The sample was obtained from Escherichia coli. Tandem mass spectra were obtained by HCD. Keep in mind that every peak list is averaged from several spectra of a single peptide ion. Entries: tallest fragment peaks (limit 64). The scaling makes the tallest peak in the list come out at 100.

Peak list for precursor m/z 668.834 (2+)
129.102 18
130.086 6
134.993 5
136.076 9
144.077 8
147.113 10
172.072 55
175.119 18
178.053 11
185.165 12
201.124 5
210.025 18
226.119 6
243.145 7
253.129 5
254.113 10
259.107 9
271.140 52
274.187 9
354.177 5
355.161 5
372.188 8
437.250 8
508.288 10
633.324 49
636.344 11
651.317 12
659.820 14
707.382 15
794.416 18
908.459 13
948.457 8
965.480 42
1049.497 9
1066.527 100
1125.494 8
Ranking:
- NGVTGNSAQAYVR (almost certain)
Share of listed intensity explained: 72%
Bond coverage: 11 of 12
Species: Escherichia coli
Peak annotations: 136.076 -> immonium Y, 144.077 -> a2, 172.072 -> b2, 175.119 -> y1, 201.124 -> internal VT, 243.145 -> a3, 253.129 -> b3-H2O, 254.113 -> b3-NH3, 259.107 -> internal GNS, 271.140 -> b3, 274.187 -> y2, 354.177 -> b4-H2O, 355.161 -> b4-NH3, 372.188 -> b4, 437.250 -> y3, 508.288 -> y4, 636.344 -> y5, 707.382 -> y6, 794.416 -> y7, 908.459 -> y8, 948.457 -> y9-NH3, 965.480 -> y9, 1049.497 -> y10-NH3, 1066.527 -> y10